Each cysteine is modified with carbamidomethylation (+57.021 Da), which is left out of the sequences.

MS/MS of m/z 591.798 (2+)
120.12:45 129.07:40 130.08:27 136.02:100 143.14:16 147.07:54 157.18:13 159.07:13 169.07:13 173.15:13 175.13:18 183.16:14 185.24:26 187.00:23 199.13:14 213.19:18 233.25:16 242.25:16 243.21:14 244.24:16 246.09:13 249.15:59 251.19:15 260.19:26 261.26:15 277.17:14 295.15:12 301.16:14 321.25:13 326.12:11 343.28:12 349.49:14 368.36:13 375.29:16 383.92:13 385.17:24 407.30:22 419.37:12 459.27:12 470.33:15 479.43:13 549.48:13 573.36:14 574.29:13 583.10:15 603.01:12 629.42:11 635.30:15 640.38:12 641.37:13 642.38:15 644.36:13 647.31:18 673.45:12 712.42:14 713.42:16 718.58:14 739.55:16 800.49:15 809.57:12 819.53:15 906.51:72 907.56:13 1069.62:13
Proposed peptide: LYSTDDLDIK
Chance of being right: 99%
Formula: C52H83N11O20
Calculated monoisotopic mass: 1181.5816 Da
Bond coverage: 7 of 9
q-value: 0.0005
Precursor neutral mass: 1181.581 Da
Stretches of unproven order: D5-L7
Fragment matches: y1 147.07 | y2 260.19 | y3 375.29 | y6 718.58 | y7 819.53 | y8 906.51 | y9 1069.62 | b2 277.17 | y1-H2O 129.07 | y2-H2O 242.25 | y4-H2O 470.33 | a2 249.15 | parent-H2O²⁺ 583.10 | Y immonium 136.02 | y8 isotope 907.56

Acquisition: The analysed material came from Buchnera aphidicola str. APS (Acyrthosiphon pisum). The sample: strain: APS (symbiont of Acyrthosiphon pisum); material: Buchnera cells isolated from pea aphids; host: Acyrthosiphon pisum line LSR1, 4th instar. The digestion used trypsin. The peptides were measured on Orbitrap Fusion. Expect fragment mass errors of up to 0.5 m/z.